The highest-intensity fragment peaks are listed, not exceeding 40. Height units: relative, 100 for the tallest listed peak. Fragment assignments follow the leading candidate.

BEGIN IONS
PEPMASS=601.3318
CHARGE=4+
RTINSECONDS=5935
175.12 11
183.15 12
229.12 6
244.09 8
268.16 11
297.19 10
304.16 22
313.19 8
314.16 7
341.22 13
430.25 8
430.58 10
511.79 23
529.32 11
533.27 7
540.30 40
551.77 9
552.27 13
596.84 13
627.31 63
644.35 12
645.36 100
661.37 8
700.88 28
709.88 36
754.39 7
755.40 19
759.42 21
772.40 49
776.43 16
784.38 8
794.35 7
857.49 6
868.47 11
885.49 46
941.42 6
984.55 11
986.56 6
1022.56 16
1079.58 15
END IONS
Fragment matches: 175.12 is y(1)+ | 304.16 is y(2)+ | 627.31 is y(5)+ | 314.16 is y(5)++ | 755.40 is y(6)+ | 1022.56 is y(9)+ | 511.79 is y(9)++ | 1079.58 is y(10)+ | 540.30 is y(10)++ | 596.84 is y(11)++ | 645.36 is y(12)++ | 430.58 is y(12)+++ | 709.88 is y(13)++ | 759.42 is y(14)++ | 430.25 is b(4)+ | 529.32 is b(5)+ | 644.35 is b(6)+ | 772.40 is b(7)+ | 885.49 is b(8)+ | 984.55 is b(9)+ | 700.88 is y(13)-H2O++ | 754.39 is b(7)-H2O+ | 857.49 is a(8)+ | 229.12 is VE internal | 244.09 is DQ internal | 268.16 is PLG internal | 341.22 is QLV internal
Best candidate: KMGLVDQLVEPLGPGLKPPEER - 99%
Elemental formula: C107H180N28O32S
Matched intensity: 84%
Bonds covered: 14 of 21
Protein: Trifunctional enzyme subunit alpha, mitochondrial (HADHA, P40939)
Residues: 214-235
Measured neutral mass: 2401.298 Da

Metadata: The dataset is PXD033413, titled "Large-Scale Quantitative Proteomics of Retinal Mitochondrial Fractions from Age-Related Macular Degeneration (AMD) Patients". Sample organism: Homo sapiens. The enzyme used for digestion was trypsin. Measurements were performed with Orbitrap Fusion Lumos as the instrument.